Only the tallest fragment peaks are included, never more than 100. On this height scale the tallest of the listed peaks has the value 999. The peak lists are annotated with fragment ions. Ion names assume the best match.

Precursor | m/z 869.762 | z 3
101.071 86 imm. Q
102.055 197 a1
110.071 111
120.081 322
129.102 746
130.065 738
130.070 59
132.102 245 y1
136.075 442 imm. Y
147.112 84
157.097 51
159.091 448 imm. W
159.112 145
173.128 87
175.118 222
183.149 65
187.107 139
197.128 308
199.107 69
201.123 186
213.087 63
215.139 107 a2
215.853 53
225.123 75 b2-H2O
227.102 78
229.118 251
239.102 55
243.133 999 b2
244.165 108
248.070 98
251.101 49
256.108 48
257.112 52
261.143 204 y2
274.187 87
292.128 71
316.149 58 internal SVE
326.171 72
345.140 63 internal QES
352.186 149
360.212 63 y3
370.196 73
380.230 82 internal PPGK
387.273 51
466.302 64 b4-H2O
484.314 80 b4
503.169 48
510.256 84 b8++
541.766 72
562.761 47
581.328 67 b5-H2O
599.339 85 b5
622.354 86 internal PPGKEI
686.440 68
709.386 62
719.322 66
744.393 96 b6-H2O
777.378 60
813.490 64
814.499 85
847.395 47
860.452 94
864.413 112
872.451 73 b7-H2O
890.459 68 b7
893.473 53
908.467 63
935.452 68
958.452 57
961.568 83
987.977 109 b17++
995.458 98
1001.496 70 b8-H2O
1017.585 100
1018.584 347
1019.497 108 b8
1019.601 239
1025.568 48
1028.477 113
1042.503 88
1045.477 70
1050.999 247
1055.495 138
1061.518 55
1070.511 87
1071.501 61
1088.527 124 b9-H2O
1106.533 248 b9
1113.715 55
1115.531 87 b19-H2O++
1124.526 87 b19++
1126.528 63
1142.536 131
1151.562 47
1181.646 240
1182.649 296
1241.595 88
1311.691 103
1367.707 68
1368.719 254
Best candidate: ELKLDYQESPPGKEISC[+57.0215]WSVEL
Probability correct: 0.90
Backbone bonds with an ion: 10 of 21 | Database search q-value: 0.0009 | Precursor neutral mass: 2606.264 Da

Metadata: The study covers Homo sapiens and Mycobacterium tuberculosis H37Rv. Experimental condition: material: exhaled breath condensate; extract: total protein, trypsin digest. Peptides were generated by digestion with trypsin. Spectra were acquired on Q Exactive HF-X.